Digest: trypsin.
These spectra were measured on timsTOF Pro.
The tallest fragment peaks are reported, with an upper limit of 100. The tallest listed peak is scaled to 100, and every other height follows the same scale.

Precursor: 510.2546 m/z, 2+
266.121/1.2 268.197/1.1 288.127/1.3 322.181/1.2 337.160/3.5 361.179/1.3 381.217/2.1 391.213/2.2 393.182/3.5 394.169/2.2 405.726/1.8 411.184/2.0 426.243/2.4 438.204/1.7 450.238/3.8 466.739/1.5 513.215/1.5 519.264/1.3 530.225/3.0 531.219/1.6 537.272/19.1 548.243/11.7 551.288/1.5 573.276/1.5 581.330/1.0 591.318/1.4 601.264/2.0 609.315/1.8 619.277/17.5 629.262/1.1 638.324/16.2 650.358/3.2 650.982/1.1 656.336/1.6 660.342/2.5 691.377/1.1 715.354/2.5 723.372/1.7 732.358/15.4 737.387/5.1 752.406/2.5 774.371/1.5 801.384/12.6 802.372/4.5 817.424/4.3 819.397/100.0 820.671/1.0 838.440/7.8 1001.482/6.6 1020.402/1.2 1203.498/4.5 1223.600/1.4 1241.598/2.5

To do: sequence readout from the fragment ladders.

The precursor, m/z 510.2546 with charge state 2+, has neutral mass 1018.495 Da.

y series | from C-terminus | start H2O + H+ (19.018):
y ion 411.184: +392.166 = an open gap
y ion 548.243: +137.059 = H
y ion 619.277: +71.034 = A
y ion 732.358: +113.081 = L/I
y ion 819.397: +87.039 = S
MH+ exceeds the last y ion by 200.10, corresponding to a gap, perhaps L/I + S, or T + V

For the b series, read from the N-terminus and start from a proton (1.007):
b ion 737.387: +736.380 = an open gap
b ion 838.440: +101.053 = T
MH+ minus water minus the last b ion: 163.05 = Y

From b 737.387, y 411.184 and the neutral mass: 128.06 = Q

Putting the steps together: (200.10 Da)SLAHQTY. This is not a full sequence. Read L as L or I.

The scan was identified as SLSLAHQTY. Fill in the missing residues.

200.10: SL, 200.116 by calculation
Whole peptide: calculated 1018.508 Da, measured 1018.495.

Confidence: near certain
Matched peaks: 411.184 y3, 548.243 y4, 619.277 y5, 732.358 y6, 819.397 y7, 466.739 y8²⁺, 737.387 b7, 838.440 b8, 393.182 y3-H2O, 530.225 y4-H2O, 531.219 y4-NH3, 601.264 y5-H2O, 801.384 y7-H2O, 802.372 y7-NH3, 591.318 b6-H2O, 266.121 internal-HQ, 337.160 internal-AHQ, 438.204 internal-AHQT